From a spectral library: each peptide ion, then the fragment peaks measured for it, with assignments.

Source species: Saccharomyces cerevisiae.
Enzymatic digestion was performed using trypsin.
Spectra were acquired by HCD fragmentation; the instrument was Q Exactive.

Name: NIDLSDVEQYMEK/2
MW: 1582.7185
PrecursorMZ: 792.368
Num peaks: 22
120.0804 14
136.0758 4 immonium Y
141.1015 6
147.1129 4 y1+
155.1176 13
175.1180 5
183.1127 8
200.1390 100 a2+
211.1082 5 b2-NH3+
228.1341 36 b2+
343.1604 32 b3+
407.1939 6 y3+
431.1754 5 int. DLSD
570.2601 16 y4+
620.3123 4
698.3204 6 y5+
827.3592 8 y6+
1128.4791 32 y9+
1241.5824 13 y10+
1356.6063 29 y11+
1356.9006 5
1357.5917 8
Posterior probability: 0.99

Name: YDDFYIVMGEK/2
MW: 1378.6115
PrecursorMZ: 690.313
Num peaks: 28
119.0490 8
120.0807 18 immonium F
129.1018 15 y1-H2O+
130.0863 5 y1-NH3+
136.0754 100 immonium Y
147.1126 7 y1+
185.1646 5
186.0868 7
199.1794 8
233.0919 5
235.1062 4
251.1004 16 a2+
279.0965 8 b2+
333.1746 14 y3+
394.1248 26 b3+
426.1637 6 int. DFY
464.2154 18 y4+
563.2838 23 y5+
637.8511 6
667.8648 14
672.4114 6
676.3639 21 y6+
839.4301 18 y7+
982.4800 5
986.4908 7 y8+
1101.5186 15 y9+
1216.5397 8 y10+
1340.7836 7
Posterior probability: 0.99